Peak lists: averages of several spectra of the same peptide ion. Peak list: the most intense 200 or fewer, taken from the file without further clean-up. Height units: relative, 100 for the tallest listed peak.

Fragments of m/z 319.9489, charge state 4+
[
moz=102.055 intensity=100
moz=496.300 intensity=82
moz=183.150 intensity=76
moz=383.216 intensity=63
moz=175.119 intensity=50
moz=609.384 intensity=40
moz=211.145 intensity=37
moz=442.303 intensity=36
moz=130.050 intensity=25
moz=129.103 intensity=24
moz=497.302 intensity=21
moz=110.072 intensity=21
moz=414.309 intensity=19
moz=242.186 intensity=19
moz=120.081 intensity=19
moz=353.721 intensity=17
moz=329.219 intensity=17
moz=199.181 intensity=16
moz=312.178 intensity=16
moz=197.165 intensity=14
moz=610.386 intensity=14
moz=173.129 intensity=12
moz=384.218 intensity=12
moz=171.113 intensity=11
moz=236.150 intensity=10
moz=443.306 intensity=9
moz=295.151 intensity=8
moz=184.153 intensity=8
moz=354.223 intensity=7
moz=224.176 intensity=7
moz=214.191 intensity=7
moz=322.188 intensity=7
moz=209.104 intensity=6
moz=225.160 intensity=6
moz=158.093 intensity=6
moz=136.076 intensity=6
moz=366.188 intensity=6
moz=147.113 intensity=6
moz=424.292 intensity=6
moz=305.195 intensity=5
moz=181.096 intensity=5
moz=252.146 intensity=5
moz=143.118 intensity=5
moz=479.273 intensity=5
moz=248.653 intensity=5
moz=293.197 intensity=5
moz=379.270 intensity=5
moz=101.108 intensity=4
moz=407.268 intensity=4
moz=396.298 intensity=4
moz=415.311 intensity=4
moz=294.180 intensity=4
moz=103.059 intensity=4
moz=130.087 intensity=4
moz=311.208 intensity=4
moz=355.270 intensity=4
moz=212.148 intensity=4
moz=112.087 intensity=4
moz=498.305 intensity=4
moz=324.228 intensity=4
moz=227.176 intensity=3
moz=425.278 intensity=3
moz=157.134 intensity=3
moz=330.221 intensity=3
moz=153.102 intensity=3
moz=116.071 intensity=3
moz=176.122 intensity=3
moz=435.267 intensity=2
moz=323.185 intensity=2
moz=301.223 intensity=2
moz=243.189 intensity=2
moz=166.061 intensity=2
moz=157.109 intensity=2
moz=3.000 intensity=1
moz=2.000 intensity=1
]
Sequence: KLSLEPLIAHR (confident)
Calculated mass: 1275.7663 Da | Matched intensity: 82% | Cleavages seen: 9 of 10 | Protein's organism: Escherichia coli
Labelled peaks: 101.108 a1, 102.055 E immonium, 103.059 E immonium iso1, 110.072 H immonium, 112.087 R-NH3 immonium, 157.109 y1-H2O, 158.093 y1-NH3, 175.119 y1, 176.122 y1 iso1, 183.150 internal PL-CO, 184.153 internal PL-CO iso1, 199.181 internal LI-CO, 209.104 internal AH, 211.145 internal PL, 212.148 internal PL iso1, 214.191 a2, 224.176 b2-H2O, 225.160 b2-NH3, 227.176 internal LI, 236.150 y6³⁺, 242.186 b2, 243.189 b2 iso1, 248.653 y4²⁺, 295.151 y2-NH3, 301.223 a3, 305.195 y5²⁺, 311.208 b3-H2O, 312.178 y2, 322.188 internal IAH, 324.228 internal PLI, 329.219 b3, 330.221 b3 iso1, 353.721 y6²⁺, 354.223 y6²⁺ iso1, 366.188 y3-NH3, 383.216 y3, 384.218 y3 iso1, 414.309 a4, 415.311 a4 iso1, 424.292 b4-H2O, 425.278 b4-NH3, 435.267 internal LIAH, 442.303 b4, 443.306 b4 iso1, 479.273 y4-NH3, 496.300 y4, 497.302 y4 iso1, 498.305 y4 iso2, 609.384 y5, 610.386 y5 iso1

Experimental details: Species: Escherichia coli. The data were collected using HCD fragmentation.